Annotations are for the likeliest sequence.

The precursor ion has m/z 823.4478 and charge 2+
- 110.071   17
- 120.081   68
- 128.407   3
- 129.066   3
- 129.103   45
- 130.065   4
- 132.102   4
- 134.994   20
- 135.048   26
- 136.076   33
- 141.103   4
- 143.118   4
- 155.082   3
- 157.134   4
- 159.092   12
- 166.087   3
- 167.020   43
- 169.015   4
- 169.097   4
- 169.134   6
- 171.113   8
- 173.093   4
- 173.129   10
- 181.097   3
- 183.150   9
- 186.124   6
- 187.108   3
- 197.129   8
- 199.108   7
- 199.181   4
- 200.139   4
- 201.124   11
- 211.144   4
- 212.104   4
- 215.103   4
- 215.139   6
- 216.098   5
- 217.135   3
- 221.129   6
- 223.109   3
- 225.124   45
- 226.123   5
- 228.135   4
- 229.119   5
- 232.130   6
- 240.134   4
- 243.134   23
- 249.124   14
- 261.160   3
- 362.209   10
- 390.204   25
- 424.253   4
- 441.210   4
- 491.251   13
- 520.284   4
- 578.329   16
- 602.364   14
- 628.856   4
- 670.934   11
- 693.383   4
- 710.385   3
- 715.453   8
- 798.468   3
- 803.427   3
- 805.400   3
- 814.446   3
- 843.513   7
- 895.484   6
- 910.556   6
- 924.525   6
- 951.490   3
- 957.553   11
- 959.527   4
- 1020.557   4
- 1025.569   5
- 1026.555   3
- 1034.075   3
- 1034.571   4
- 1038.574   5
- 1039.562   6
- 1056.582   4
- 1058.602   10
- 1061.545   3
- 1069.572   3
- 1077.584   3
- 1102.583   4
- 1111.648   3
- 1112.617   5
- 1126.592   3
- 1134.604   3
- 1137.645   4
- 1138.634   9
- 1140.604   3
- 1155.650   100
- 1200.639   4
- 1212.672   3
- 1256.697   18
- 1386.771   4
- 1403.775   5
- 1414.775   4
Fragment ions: 120.08: imm F; 171.11: internal-TP-CO; 181.10: internal-TP-H2O; 199.11: internal-TP; 215.10: y2-NH3; 215.14: a2; 216.10: internal-TN; 221.13: internal-FT-CO; 225.12: b2-H2O; 232.13: y2; 243.13: b2; 249.12: internal-FT; 261.16: internal-IF; 362.21: a3; 390.20: b3; 441.21: internal-PTNQ; 491.25: b4; 578.33: y10²⁺; 602.36: y5; 628.86: y11²⁺; 693.38: y12-H2O²⁺; 715.45: y6; 814.45: precursor-H2O²⁺; 843.51: y7; 957.55: y8; 1058.60: y9; 1137.65: y10-H2O; 1138.63: y10-NH3; 1155.65: y10; 1200.64: b10; 1256.70: y11; 1386.77: a12; 1403.78: y12; 1414.78: b12
Best hit: (+42.01)-SIFTPTNQIRLTNV
Probability correct: 99%
PTMs: acetylation on the N-terminus
Formula: C73H120N20O23
From protein: Ribosome maturation protein SBDS (SBDS, Q9Y3A5)
Taxon: Homo sapiens
Order not fixed by the main ion series: S1-I2, L11-T12, N13-V14

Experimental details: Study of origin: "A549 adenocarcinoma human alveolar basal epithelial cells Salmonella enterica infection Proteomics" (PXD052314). Species listed for the study: Escherichia coli and Homo sapiens. Sample details: strain: A549; material: cells. Protease: none. Acquisition: HCD on Orbitrap Exploris 480.